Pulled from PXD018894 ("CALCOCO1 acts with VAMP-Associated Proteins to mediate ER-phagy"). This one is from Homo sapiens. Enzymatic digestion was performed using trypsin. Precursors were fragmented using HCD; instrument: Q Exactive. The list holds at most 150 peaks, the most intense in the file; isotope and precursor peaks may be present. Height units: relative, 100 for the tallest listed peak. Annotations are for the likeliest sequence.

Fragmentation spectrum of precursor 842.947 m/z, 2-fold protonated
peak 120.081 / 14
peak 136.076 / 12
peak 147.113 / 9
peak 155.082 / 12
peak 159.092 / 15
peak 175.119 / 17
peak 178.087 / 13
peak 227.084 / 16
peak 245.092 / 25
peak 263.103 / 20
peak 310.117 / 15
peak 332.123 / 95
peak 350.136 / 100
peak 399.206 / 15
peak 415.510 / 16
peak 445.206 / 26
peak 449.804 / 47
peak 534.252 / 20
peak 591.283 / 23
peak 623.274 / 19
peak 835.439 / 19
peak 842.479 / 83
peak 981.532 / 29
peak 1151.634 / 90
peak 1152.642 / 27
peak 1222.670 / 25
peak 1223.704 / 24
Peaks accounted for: 147.113 y1 | 981.532 y9 | 1151.634 y11 | 1222.670 y12 | 263.103 b2 | 350.136 b3 | 534.252 b5 | 591.283 b6 | 245.092 b2-H2O | 332.123 b3-H2O | 445.206 b4-H2O | 178.087 a1 | 310.117 int(GHD) | 136.076 imm(Y) | 1152.642 y11 isotope
Candidate sequences: {"[Acetyl]-YGSIAGLAELGHDVIK": 0.40}
Precursor neutral mass: 1683.879 Da